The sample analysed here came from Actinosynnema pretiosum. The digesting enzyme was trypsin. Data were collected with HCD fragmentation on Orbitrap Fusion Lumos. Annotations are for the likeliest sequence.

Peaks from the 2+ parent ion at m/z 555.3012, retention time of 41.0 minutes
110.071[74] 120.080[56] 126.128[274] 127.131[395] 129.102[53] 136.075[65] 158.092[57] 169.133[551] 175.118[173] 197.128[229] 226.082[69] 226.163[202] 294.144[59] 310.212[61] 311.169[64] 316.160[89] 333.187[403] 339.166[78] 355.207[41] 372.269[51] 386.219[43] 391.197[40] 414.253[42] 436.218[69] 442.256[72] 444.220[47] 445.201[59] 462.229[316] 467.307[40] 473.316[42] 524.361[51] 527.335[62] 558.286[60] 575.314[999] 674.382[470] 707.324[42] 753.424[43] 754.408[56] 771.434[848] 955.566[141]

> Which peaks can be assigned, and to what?
- 158.092: y1-NH3
- 169.133: internal PV-CO
- 175.118: y1
- 197.128: internal PV
- 226.082: b2
- 310.212: internal LPV
- 311.169: a3
- 316.160: y3-NH3
- 333.187: y3
- 339.166: b3
- 386.219: y7(2+)
- 436.218: b4
- 444.220: y4-H2O
- 445.201: y4-NH3
- 462.229: y4
- 558.286: y5-NH3
- 575.314: y5
- 674.382: y6
- 753.424: y7-H2O
- 754.408: y7-NH3
- 771.434: y7

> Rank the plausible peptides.
(-17.03)-QNLPVLEGTR (near certain)

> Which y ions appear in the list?
y1, y3, y4, y5, y6 and y7.

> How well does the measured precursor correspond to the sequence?
Calculated m/z 555.3011 implies an error of +0.2 ppm.

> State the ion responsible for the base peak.
mz=575.314; ion=y5; description=the last 5 residues (LEGTR), charge 1+